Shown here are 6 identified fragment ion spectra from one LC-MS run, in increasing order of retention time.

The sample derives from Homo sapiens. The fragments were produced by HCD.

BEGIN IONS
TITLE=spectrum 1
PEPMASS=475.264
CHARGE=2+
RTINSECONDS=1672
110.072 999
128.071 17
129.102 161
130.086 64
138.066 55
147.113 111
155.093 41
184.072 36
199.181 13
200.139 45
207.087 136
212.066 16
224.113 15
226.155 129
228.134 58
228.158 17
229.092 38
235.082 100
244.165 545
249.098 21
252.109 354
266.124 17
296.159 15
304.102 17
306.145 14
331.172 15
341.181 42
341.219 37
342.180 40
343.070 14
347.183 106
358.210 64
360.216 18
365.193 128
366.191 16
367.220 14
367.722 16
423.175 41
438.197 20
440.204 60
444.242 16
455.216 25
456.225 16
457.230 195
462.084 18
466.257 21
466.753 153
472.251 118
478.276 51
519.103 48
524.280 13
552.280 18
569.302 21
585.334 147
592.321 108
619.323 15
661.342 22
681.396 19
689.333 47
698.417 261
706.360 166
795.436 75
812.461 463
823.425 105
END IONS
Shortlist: {"HNLLNNPK": "99%"}
Annotated peaks: 147.11 [y1]; 244.17 [y2]; 358.21 [y3]; 472.25 [y4]; 585.33 [y5]; 698.42 [y6]; 812.46 [y7]; 252.11 [b2]; 365.19 [b3]; 478.28 [b4]; 592.32 [b5]; 706.36 [b6]; 129.10 [y1-H2O]; 130.09 [y1-NH3]; 226.16 [y2-H2O]; 341.18 [y3-NH3]; 681.40 [y6-NH3]; 795.44 [y7-NH3]; 235.08 [b2-NH3]; 347.18 [b3-H2O]; 689.33 [b6-NH3]; 224.11 [a2]; 466.26 [prec-H2O++]; 466.75 [prec-NH3++]; 200.14 [internal NL-CO]; 228.13 [internal NL]; 229.09 [internal NN]; 341.22 [internal NLL]; 342.18 [internal LNN]; 110.07 [Imm-H]

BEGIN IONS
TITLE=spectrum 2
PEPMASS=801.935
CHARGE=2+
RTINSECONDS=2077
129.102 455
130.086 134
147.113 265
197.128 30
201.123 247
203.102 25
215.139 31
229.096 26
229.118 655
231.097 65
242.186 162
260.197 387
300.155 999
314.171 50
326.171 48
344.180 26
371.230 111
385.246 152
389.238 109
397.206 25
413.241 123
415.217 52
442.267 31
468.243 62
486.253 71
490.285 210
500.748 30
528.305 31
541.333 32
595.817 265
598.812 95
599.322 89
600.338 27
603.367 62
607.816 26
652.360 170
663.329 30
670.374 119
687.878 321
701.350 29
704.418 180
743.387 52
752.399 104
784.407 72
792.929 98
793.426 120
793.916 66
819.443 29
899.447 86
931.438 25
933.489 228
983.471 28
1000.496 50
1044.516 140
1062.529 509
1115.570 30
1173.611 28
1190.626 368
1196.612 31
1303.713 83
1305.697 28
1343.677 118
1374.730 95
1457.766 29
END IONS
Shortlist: {"VEALKENDTLTEIK": "99%"}
Annotated peaks: 147.11 [y1]; 260.20 [y2]; 389.24 [y3]; 490.29 [y4]; 603.37 [y5]; 704.42 [y6]; 819.44 [y7]; 933.49 [y8]; 1062.53 [y9]; 1190.63 [y10]; 595.82 [y10++]; 1303.71 [y11]; 652.36 [y11++]; 687.88 [y12++]; 752.40 [y13++]; 229.12 [b2]; 300.16 [b3]; 413.24 [b4]; 541.33 [b5]; 670.37 [b6]; 899.45 [b8]; 1000.50 [b9]; 500.75 [b9++]; 607.82 [b11++]; 1343.68 [b12]; 129.10 [y1-H2O]; 130.09 [y1-NH3]; 242.19 [y2-H2O]; 371.23 [y3-H2O]; 1044.52 [y9-H2O]; 1173.61 [y10-NH3]; 743.39 [y13-H2O++]; 983.47 [b9-NH3]; 1196.61 [b11-H2O]; 598.81 [b11-H2O++]; 663.33 [b12-H2O++]; 201.12 [a2]; 385.25 [a4]; 792.93 [prec-H2O++]; 793.43 [prec-NH3++]; 197.13 [internal TL-H2O]; 203.10 [internal TE-CO]; 215.14 [internal TL]; 231.10 [internal TE]; 314.17 [internal EAL]; 326.17 [internal LTE-H2O]; 344.18 [internal LTE]; 442.27 [internal EALK]

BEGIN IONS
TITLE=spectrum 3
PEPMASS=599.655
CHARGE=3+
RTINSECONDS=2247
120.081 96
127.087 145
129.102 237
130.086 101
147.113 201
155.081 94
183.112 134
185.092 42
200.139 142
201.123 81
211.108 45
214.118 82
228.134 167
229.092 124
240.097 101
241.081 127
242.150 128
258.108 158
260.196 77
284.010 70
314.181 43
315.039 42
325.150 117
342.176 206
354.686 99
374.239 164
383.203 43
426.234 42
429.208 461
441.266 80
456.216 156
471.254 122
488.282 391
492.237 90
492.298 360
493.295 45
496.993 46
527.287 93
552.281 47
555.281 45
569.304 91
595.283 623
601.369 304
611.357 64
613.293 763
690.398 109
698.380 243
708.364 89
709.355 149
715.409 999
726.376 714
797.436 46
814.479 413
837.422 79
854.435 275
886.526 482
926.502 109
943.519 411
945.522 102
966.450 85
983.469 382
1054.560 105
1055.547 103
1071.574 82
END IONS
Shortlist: {"KANDPSLQEVNLNNIK": "99%"}
Annotated peaks: 147.11 [y1]; 260.20 [y2]; 374.24 [y3]; 488.28 [y4]; 601.37 [y5]; 715.41 [y6]; 814.48 [y7]; 943.52 [y8]; 1071.57 [y9]; 200.14 [b2]; 314.18 [b3]; 429.21 [b4]; 613.29 [b6]; 726.38 [b7]; 854.44 [b8]; 983.47 [b9]; 492.24 [b9++]; 129.10 [y1-H2O]; 130.09 [y1-NH3]; 471.25 [y4-NH3]; 698.38 [y6-NH3]; 1054.56 [y9-NH3]; 527.29 [y9-H2O++]; 183.11 [b2-NH3]; 595.28 [b6-H2O]; 708.36 [b7-H2O]; 709.36 [b7-NH3]; 354.69 [b7-H2O++]; 966.45 [b9-NH3]; 185.09 [internal PS]; 201.12 [internal SL]; 214.12 [internal VN]; 228.13 [internal NL]; 229.09 [internal NN]; 240.10 [internal QE-H2O]; 242.15 [internal LQ]; 258.11 [internal QE]; 342.18 [internal NLN]; 426.23 [internal PSLQ]; 456.22 [internal NLNN]

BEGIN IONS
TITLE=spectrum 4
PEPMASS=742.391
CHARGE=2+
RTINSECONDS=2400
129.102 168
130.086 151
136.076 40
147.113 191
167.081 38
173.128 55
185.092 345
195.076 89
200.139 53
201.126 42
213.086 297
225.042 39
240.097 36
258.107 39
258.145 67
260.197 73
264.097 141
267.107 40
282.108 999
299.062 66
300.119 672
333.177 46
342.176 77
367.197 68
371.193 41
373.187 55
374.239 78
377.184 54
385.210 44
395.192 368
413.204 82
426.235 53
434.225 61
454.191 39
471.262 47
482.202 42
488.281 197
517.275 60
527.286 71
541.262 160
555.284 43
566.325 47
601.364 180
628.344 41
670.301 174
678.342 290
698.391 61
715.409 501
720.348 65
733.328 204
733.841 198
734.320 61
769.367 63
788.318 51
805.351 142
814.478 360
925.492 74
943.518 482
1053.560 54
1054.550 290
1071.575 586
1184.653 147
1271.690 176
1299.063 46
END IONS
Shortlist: {"DPSLQEVNLNNIK": "99%"}
Annotated peaks: 147.11 [y1]; 260.20 [y2]; 374.24 [y3]; 488.28 [y4]; 601.36 [y5]; 715.41 [y6]; 814.48 [y7]; 943.52 [y8]; 1071.58 [y9]; 1184.65 [y10]; 1271.69 [y11]; 213.09 [b2]; 300.12 [b3]; 413.20 [b4]; 541.26 [b5]; 670.30 [b6]; 769.37 [b7]; 129.10 [y1-H2O]; 130.09 [y1-NH3]; 1053.56 [y9-H2O]; 1054.55 [y9-NH3]; 527.29 [y9-H2O++]; 195.08 [b2-H2O]; 282.11 [b3-H2O]; 395.19 [b4-H2O]; 185.09 [a2]; 385.21 [a4]; 240.10 [internal QE-H2O]; 258.11 [internal QE]; 342.18 [internal NLN]; 371.19 [internal LQE]; 426.24 [internal PSLQ]

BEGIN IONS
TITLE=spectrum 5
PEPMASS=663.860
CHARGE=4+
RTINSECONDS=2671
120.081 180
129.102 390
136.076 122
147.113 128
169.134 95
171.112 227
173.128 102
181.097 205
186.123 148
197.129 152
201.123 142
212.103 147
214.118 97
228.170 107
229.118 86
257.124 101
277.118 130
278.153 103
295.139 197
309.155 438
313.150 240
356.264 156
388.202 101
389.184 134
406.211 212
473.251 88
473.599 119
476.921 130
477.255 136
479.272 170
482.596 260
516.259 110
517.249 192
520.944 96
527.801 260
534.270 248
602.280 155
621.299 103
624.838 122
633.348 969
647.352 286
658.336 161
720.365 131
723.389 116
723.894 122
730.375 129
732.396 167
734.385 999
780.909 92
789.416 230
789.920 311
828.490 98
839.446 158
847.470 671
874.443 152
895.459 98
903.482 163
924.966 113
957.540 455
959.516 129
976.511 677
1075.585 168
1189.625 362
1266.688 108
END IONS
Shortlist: {"KVKPVFEEPPNPTNVEISLQQMK": "99%"}
Annotated peaks: 147.11 [y1]; 278.15 [y2]; 406.21 [y3]; 534.27 [y4]; 647.35 [y5]; 734.39 [y6]; 847.47 [y7]; 976.51 [y8]; 1075.59 [y9]; 1189.63 [y10]; 228.17 [b2]; 356.26 [b3]; 828.49 [b7]; 957.54 [b8]; 479.27 [b8++]; 527.80 [b9++]; 633.35 [b11++]; 732.40 [b13++]; 789.42 [b14++]; 903.48 [b16++]; 129.10 [y1-H2O]; 388.20 [y3-H2O]; 389.18 [y3-NH3]; 516.26 [y4-H2O]; 517.25 [y4-NH3]; 624.84 [b11-NH3++]; 723.39 [b13-H2O++]; 780.91 [b14-NH3++]; 169.13 [internal PV-CO]; 173.13 [internal IS-CO]; 186.12 [internal NV-CO]; 197.13 [internal PV]; 201.12 [internal IS]; 212.10 [internal PN]; 214.12 [internal NV]; 229.12 [internal VE]; 257.12 [internal QQ]; 277.12 [internal FE]; 295.14 [internal NPT-H2O]; 309.16 [internal PPN]; 313.15 [internal NPT]; 602.28 [internal PVFEE]; 621.30 [internal PPNPTN]; 120.08 [Imm-F]; 723.89 [b13-H2O++ 13C]; 789.92 [b14++ 13C]

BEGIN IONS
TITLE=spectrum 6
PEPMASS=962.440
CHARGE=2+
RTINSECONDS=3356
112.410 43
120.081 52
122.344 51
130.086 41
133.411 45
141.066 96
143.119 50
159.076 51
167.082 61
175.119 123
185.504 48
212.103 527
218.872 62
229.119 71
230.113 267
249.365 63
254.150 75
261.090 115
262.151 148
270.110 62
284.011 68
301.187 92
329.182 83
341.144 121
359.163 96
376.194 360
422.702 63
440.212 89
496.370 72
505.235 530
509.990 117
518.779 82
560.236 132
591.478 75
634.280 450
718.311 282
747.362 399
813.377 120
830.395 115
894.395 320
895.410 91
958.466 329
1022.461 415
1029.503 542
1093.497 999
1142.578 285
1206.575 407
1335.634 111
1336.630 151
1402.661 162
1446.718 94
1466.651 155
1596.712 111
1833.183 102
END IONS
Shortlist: {"GTAVEMEIAQM(+15.99)LEENSR": "99%"}
Annotated peaks: 175.12 [y1]; 262.15 [y2]; 376.19 [y3]; 505.24 [y4]; 634.28 [y5]; 747.36 [y6]; 894.40 [y7]; 1022.46 [y8]; 1093.50 [y9]; 1206.58 [y10]; 1335.63 [y11]; 1466.65 [y12]; 159.08 [b2]; 230.11 [b3]; 329.18 [b4]; 718.31 [b7]; 359.16 [y3-NH3]; 830.40 [y7-CH4SO]; 1142.58 [y10-CH4SO]; 1402.66 [y12-CH4SO]; 141.07 [b2-H2O]; 212.10 [b3-H2O]; 440.21 [b5-H2O]; 813.38 [b8-H2O]; 301.19 [a4]; 229.12 [internal VE]; 261.09 [internal EM]; 1336.63 [y11 13C]